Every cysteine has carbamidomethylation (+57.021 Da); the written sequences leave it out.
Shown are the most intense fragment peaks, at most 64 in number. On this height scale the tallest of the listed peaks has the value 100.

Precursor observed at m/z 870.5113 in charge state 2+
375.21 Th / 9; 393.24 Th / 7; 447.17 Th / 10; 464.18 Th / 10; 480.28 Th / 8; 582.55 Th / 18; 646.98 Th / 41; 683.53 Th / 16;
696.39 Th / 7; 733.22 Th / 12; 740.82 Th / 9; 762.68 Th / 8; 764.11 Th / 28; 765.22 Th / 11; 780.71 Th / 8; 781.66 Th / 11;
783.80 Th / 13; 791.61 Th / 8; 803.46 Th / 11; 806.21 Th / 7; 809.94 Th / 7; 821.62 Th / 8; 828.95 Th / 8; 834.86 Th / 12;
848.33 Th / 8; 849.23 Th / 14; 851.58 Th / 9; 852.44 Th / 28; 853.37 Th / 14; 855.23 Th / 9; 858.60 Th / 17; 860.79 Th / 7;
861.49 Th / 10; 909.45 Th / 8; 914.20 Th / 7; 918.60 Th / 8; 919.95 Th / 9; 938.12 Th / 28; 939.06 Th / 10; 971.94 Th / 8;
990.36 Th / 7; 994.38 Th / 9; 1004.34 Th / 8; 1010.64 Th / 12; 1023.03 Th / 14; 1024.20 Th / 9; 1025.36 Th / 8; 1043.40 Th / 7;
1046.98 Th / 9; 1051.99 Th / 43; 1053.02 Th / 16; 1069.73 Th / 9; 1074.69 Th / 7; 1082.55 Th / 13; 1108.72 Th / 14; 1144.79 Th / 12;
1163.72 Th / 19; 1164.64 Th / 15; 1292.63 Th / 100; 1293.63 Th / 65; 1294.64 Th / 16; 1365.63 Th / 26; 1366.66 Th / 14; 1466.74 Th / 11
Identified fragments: 1365.63 y12, 683.53 y12^2, 733.22 y13^2 +V, 375.21 b3 +FKV, 1082.55 b9, 1466.74 b13, 861.49 precursor-H2O^2, 1366.66 y12 M+1
Candidate sequences: {"FKVPQQLLQGLVDVR": "highly likely"}
Mods: none
Monoisotopic mass: 1739.0094 Da
Mass error: -0.8 ppm
Matched intensity: 12%
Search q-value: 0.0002
Organism: Equus caballus
Measured neutral mass: 1739.008 Da

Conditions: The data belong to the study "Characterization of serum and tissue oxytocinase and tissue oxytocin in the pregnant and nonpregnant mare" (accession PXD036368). Sample from Equus caballus. The protease here was trypsin. Measured on Orbitrap Fusion. Fragment masses are of low resolution, good to about 0.5 m/z.